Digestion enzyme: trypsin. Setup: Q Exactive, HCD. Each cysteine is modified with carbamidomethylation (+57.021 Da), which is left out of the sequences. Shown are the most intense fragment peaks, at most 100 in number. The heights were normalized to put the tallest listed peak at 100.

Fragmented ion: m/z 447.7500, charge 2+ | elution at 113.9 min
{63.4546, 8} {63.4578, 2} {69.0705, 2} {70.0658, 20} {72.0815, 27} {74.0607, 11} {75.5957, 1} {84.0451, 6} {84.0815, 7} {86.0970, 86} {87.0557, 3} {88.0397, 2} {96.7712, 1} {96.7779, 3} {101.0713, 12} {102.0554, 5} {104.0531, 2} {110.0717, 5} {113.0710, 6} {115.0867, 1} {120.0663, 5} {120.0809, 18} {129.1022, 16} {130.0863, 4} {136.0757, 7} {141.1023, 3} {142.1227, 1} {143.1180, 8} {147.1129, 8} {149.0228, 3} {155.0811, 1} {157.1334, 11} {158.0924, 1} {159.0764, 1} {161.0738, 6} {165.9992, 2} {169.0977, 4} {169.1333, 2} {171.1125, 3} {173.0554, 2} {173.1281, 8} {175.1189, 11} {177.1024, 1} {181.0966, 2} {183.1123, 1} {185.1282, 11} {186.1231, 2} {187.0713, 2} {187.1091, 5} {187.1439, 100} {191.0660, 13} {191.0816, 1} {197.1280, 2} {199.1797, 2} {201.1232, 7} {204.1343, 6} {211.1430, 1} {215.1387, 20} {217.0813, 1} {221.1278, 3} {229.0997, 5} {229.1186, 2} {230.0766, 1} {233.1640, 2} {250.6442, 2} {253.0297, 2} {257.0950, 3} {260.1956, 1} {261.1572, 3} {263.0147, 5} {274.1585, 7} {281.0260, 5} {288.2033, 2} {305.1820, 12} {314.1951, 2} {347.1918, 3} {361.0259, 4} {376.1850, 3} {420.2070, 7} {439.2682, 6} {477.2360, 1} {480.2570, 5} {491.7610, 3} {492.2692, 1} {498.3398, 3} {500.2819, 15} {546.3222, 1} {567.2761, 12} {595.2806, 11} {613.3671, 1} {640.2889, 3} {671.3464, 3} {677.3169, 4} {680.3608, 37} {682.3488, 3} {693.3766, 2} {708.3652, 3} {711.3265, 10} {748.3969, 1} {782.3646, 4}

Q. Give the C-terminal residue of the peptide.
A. Lysine (K).

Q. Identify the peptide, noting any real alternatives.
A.
1. TLFDLTGK	98%

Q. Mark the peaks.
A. 74.0607 [a1]; 84.0815 [K-17 immonium]; 86.0970 [L/I immonium]; 88.0397 [D immonium]; 120.0809 [F immonium]; 129.1022 [y1-18]; 130.0863 [y1-17]; 147.1129 [y1]; 159.0764 [internal TG]; 186.1231 [y2-18]; 187.1091 [y2-17]; 187.1439 [a2]; 197.1280 [b2-18]; 201.1232 [y4-17^2]; 204.1343 [y2]; 215.1387 [b2]; 229.1186 [internal DL]; 305.1820 [y3]; 376.1850 [internal LFD]; 477.2360 [b4]; 680.3608 [y6]

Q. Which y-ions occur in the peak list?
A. y1, y2, y3 and y6.